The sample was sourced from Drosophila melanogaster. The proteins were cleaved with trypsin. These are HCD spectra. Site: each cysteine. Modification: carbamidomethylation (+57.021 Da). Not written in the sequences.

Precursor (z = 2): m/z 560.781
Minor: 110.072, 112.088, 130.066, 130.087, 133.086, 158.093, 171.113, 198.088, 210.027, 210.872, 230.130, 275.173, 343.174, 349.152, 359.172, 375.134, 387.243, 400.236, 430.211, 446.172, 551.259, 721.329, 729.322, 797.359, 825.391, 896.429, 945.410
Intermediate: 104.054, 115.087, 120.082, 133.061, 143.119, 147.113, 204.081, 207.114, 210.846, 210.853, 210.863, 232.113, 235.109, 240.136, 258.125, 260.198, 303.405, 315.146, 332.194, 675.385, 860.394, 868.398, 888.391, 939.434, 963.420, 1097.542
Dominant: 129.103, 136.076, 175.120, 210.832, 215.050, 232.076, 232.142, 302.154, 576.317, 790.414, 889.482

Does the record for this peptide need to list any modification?
Negative.

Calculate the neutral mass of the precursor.
It is 1119.547 Da, since (m/z − 1.00728) × 2 gives that value.

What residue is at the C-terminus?
The residue is lysine (K).

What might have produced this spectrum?
ACVDVPFGGAK - very strong

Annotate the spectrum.
* 120.082 = imm F
* 129.103 = y1-H2O
* 130.087 = y1-NH3
* 147.113 = y1
* 204.081 = a2
* 232.076 = b2
* 240.136 = y5^2
* 275.173 = y3
* 332.194 = y4
* 359.172 = internal-PFGG
* 375.134 = internal-CVD
* 430.211 = internal-PFGGA
* 446.172 = b4
* 576.317 = y6
* 675.385 = y7
* 790.414 = y8
* 889.482 = y9